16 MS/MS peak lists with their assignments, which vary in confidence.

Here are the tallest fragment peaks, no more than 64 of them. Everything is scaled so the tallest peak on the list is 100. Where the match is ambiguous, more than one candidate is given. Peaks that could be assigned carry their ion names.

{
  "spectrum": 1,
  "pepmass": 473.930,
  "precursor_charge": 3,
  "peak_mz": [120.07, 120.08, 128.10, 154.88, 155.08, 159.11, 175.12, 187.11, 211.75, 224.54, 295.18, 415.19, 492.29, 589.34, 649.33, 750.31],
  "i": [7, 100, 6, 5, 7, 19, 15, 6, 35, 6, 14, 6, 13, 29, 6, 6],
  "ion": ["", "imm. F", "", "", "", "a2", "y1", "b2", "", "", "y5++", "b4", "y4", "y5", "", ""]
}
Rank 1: SVNNVLGFPGIFR (90%)
Molecular formula: C66H102N18O17
Calculated mass: 1418.7670 Da
Explained intensity: 72%
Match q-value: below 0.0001
Order taken from the database: S1-V2, V5-F8, G10-F12

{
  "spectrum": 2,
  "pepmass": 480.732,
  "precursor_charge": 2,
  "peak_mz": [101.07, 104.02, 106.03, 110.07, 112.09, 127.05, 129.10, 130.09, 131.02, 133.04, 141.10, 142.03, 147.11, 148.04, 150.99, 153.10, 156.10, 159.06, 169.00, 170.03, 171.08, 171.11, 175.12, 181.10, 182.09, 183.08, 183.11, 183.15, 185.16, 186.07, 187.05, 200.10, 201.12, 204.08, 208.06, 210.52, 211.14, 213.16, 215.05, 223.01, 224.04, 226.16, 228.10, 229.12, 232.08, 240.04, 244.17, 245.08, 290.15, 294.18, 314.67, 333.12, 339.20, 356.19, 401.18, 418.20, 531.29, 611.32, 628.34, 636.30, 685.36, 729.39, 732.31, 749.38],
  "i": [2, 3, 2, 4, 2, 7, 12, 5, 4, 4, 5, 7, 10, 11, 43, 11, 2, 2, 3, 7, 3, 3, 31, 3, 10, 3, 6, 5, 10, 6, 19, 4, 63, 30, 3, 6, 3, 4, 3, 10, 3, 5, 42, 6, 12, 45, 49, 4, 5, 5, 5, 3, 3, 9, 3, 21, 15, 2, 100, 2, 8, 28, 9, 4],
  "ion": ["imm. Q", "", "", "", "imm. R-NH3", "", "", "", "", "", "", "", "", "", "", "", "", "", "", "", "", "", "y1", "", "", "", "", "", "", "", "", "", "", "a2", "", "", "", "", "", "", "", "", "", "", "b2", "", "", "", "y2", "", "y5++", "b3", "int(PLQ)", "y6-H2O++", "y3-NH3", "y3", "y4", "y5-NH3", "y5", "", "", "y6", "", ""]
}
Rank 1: GC[+71.0371]TPLQDR (90%)

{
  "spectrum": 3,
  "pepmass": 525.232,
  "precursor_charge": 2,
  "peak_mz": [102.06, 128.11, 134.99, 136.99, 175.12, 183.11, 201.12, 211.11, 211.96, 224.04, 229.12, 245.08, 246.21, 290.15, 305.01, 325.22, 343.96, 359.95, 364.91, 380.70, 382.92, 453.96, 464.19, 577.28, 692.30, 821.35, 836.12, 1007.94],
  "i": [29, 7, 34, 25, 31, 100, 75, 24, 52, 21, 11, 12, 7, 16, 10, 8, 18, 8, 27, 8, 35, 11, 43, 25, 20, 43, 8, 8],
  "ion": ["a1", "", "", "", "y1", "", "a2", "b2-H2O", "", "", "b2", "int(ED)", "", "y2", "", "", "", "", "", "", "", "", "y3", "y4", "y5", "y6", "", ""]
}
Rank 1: EVEDLC[+71.0371]DR (90%)

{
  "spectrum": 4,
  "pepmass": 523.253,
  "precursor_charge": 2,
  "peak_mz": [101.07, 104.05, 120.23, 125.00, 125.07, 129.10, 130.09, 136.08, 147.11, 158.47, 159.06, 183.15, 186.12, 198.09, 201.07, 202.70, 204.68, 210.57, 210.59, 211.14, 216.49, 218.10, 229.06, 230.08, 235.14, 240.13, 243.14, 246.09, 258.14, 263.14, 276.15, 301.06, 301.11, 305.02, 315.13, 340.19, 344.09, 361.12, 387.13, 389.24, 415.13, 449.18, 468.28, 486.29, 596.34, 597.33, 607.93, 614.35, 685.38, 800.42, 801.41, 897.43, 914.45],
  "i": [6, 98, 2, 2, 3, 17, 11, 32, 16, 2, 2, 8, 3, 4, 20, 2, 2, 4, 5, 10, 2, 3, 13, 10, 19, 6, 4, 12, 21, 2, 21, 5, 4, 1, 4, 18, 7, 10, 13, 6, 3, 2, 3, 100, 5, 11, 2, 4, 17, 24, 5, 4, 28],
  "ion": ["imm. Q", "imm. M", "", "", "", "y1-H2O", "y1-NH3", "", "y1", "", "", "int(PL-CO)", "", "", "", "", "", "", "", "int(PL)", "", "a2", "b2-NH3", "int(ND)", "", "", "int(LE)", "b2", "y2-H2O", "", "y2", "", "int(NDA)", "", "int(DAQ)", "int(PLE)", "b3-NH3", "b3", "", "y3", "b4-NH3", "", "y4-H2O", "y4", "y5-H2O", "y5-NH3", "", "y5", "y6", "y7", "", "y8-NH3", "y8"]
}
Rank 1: MNDAQPLEK (99%)
Molecular formula: C43H72N12O16S
Calculated mass: 1044.4910 Da
Explained intensity: 78%
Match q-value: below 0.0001
Order taken from the database: none

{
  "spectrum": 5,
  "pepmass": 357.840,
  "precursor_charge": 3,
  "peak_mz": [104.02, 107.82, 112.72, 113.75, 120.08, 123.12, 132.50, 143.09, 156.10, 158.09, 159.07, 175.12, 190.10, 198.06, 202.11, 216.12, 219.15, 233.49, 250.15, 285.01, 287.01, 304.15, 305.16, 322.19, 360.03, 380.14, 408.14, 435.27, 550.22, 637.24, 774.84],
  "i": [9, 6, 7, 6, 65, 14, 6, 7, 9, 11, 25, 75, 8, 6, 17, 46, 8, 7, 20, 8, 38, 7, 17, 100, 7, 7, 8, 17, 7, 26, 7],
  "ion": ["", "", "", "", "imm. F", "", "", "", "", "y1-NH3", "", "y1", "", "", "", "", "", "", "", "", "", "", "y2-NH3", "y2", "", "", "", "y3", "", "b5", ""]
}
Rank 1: [Acetyl]-MYGWGIFR (90%)
Molecular formula: C52H70N12O11S
Calculated mass: 1070.5008 Da
Explained intensity: 52%
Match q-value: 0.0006
Order taken from the database: M1-G5

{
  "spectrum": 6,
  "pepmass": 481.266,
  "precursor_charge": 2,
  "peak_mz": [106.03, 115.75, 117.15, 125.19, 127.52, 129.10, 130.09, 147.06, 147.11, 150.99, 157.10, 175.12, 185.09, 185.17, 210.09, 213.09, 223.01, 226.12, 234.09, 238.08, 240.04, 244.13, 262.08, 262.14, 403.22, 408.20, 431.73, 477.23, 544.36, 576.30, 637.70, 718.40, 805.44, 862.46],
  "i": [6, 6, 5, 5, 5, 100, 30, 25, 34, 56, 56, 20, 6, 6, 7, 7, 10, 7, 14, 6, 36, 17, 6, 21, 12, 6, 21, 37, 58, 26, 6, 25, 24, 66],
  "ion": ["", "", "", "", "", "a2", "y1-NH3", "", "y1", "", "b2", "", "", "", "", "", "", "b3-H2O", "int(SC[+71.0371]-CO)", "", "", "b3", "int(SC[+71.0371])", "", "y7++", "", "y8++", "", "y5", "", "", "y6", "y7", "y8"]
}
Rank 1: VGSC[+71.0371]GAIRK (90%)

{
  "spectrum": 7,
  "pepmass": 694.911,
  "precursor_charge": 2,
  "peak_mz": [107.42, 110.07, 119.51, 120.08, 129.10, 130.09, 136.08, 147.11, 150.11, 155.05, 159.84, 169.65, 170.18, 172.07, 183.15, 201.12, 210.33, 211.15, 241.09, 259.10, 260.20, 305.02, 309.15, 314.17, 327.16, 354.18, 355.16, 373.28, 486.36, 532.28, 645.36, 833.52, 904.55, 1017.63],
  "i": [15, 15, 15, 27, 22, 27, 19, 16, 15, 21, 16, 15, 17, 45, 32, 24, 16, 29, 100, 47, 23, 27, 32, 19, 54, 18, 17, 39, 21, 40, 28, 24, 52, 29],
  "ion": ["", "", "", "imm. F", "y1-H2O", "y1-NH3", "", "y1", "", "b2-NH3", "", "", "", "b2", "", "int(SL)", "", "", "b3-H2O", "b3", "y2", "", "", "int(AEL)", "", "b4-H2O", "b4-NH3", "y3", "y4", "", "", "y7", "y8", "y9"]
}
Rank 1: GNSLLAFAELIIK (99%)
Molecular formula: C65H109N15O18
Calculated mass: 1387.8075 Da
Explained intensity: 60%
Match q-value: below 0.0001
Order taken from the database: G1-N2, F7-E9

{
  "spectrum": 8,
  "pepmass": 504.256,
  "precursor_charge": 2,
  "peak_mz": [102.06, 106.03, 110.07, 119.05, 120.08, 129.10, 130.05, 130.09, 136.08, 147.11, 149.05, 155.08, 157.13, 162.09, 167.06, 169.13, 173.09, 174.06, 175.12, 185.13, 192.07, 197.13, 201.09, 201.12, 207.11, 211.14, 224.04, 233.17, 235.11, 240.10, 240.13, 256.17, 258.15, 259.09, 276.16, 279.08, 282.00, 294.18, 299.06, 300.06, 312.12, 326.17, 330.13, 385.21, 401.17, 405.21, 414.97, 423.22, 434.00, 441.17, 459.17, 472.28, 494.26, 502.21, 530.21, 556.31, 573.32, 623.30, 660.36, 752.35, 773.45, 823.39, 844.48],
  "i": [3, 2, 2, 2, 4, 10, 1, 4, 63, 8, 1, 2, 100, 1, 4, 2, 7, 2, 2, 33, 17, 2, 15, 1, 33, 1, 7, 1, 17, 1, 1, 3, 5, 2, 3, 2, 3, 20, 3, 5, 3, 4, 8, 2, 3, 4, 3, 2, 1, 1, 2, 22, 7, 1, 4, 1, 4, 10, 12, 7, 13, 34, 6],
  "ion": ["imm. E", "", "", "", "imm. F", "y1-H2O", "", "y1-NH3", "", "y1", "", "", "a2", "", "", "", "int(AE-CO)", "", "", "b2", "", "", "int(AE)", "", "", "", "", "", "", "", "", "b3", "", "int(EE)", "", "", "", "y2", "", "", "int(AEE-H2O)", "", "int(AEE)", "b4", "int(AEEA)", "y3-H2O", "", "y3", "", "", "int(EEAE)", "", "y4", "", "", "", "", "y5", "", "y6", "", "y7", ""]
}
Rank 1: ALAEEAEFK (99%)
Molecular formula: C45H70N10O16
Calculated mass: 1006.4971 Da
Explained intensity: 53%
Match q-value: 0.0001
Order taken from the database: A1-L2

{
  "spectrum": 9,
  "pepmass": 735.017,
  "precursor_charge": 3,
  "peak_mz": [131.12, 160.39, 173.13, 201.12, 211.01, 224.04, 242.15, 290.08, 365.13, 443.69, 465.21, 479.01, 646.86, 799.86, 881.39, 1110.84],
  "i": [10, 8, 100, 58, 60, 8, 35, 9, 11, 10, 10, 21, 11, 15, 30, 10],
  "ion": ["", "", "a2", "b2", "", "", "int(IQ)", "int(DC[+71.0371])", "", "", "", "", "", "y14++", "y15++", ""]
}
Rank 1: SIIQYTGVSDC[+71.0371]KM[+15.9949]EEGSLR (60%)

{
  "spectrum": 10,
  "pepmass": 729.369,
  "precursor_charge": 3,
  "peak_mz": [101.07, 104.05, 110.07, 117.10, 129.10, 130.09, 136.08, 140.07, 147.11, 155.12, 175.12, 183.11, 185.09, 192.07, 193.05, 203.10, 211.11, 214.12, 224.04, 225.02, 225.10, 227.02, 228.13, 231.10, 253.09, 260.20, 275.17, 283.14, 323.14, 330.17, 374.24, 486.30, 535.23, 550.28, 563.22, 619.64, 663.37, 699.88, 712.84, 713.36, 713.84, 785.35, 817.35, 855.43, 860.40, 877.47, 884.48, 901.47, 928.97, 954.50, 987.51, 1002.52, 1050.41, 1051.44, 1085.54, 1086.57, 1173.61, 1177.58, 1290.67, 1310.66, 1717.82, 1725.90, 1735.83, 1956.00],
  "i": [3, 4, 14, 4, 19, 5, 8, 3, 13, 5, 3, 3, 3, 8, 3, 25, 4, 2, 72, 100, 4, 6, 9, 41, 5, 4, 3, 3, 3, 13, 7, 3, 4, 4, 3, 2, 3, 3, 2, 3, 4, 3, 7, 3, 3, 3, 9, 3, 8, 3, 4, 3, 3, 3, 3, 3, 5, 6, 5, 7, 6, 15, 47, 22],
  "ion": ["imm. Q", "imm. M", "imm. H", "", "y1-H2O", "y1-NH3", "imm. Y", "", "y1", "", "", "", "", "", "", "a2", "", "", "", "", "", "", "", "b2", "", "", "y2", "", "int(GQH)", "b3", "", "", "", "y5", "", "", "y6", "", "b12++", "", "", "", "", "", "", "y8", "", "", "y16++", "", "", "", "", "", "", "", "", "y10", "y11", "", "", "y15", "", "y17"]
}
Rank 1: TEVMGQHLIYHDVLSSTQK (99%)
Molecular formula: C95H152N26O31S
Calculated mass: 2185.0838 Da
Explained intensity: 36%
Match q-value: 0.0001
Order taken from the database: T1-E2, G5-L8, Y10-H11, S15-T17

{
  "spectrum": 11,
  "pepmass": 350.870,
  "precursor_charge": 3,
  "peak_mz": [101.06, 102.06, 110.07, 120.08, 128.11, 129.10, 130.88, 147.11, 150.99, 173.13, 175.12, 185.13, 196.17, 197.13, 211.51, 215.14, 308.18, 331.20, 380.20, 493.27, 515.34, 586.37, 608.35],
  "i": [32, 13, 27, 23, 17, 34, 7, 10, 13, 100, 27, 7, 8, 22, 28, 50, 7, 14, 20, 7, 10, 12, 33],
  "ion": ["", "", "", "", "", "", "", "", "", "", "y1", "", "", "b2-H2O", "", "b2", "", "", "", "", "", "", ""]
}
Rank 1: TLGLIYSQR (90%)
Molecular formula: C47H79N13O14
Calculated mass: 1049.5869 Da
Explained intensity: 19%
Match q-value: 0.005
Order taken from the database: T1-L2, G3-Q8

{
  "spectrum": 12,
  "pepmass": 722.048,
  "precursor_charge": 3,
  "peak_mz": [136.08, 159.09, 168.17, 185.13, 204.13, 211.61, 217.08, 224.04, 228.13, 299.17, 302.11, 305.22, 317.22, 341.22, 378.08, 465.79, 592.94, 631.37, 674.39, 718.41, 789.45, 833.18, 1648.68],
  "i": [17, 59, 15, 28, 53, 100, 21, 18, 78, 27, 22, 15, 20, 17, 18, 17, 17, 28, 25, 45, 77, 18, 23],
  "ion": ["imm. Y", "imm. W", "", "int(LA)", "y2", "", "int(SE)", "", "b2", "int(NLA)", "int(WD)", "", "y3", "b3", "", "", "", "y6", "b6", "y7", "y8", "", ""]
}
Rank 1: INLAYVAWDSEIASTNVIGK (90%)
Molecular formula: C98H154N24O31
Calculated mass: 2163.1212 Da
Explained intensity: 68%
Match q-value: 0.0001
Order taken from the database: I1-N2, A4-V6, A7-I12, T15-V17, G19-K20

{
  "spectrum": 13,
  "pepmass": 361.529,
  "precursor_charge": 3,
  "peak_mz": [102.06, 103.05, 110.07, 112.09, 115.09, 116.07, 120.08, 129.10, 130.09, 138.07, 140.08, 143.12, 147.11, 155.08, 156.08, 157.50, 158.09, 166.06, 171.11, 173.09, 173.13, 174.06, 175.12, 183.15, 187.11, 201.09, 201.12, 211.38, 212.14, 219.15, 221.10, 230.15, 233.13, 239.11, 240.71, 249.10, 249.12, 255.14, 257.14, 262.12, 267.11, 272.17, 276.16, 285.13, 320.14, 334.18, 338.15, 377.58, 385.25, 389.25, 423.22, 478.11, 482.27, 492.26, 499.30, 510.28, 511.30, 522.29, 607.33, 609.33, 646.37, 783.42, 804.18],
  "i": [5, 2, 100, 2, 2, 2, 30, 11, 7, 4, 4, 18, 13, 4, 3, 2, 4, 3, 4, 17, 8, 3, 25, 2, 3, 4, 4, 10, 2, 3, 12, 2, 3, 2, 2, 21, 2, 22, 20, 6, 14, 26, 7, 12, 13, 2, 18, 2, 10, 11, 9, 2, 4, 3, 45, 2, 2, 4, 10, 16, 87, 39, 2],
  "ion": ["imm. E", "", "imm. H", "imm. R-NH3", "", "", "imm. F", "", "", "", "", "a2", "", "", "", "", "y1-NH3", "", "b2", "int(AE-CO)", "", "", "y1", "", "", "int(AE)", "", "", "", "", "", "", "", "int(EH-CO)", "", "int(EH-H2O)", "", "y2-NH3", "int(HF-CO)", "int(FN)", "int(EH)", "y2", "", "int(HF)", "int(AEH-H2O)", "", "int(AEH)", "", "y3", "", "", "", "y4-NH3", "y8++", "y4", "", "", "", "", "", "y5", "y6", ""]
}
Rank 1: VAEHFNLPR (99%)
Molecular formula: C49H75N15O13
Calculated mass: 1081.5669 Da
Explained intensity: 75%
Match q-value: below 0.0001
Order taken from the database: none

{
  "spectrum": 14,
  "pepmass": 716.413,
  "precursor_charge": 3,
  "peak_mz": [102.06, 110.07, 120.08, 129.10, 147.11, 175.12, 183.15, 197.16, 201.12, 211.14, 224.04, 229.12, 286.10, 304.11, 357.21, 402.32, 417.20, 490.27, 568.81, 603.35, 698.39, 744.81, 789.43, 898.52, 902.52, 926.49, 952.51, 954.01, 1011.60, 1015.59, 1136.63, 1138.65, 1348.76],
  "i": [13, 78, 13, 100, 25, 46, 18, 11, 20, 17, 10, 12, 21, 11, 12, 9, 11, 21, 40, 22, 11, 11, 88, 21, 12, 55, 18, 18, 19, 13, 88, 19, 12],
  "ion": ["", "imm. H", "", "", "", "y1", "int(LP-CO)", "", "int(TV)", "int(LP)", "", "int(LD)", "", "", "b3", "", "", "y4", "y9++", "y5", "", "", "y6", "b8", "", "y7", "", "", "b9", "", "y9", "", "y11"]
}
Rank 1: KLDLLDTVLPLHWILSDR (99%)
Molecular formula: C100H163N25O27
Calculated mass: 2146.2150 Da
Explained intensity: 64%
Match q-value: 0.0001
Order taken from the database: K1-D3, L4-T7, P10-L11, L15-D17

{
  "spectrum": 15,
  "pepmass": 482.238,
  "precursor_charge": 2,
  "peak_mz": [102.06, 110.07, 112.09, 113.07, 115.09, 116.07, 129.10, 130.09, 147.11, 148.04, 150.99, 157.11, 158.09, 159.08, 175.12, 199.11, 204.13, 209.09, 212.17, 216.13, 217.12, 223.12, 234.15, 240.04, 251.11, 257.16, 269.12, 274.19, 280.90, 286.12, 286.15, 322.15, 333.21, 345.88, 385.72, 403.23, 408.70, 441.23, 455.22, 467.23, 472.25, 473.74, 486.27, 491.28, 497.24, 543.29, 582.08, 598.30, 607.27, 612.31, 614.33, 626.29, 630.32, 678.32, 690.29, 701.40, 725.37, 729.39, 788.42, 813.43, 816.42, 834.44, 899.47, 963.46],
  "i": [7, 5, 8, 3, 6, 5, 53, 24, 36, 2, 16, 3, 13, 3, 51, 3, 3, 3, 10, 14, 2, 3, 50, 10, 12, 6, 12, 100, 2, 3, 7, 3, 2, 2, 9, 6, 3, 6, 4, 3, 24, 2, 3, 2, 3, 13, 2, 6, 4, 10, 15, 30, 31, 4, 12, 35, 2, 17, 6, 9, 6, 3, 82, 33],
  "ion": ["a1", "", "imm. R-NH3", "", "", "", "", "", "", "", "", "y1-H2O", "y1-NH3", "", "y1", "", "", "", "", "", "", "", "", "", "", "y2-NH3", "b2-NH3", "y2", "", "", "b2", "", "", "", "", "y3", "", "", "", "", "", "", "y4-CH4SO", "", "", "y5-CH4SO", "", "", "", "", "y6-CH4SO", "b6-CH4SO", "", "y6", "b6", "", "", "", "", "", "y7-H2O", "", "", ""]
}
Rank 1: ERAGM[Oxidation]EVR (99%)
Molecular formula: C37H66N14O14S
Calculated mass: 962.4604 Da
Explained intensity: 34%
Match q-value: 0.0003
Order taken from the database: E1-R2, A3-M5

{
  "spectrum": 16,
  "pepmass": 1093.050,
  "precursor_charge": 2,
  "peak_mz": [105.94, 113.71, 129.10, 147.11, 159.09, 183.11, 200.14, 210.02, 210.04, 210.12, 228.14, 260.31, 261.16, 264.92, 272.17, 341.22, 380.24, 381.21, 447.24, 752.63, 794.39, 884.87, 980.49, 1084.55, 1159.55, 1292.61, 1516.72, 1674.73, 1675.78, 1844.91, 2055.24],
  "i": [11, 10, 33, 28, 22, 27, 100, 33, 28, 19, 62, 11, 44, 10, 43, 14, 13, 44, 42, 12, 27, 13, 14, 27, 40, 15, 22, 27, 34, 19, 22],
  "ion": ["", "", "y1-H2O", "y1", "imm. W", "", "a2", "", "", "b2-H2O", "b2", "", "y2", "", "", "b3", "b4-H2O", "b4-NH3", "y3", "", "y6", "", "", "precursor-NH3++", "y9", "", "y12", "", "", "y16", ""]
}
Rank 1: QVLGLSADELHEVFAEWNK (90%)
Molecular formula: C99H149N25O31
Calculated mass: 2184.0851 Da
Explained intensity: 64%
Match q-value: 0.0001
Order taken from the database: Q1-V2, G4-A7, D8-L10, H11-V13, F14-E16

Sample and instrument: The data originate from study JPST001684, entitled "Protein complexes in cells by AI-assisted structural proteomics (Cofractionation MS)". The analysed material came from Bacillus subtilis subsp. subtilis str. 168. Proteolytic enzyme: trypsin. Run on Q Exactive.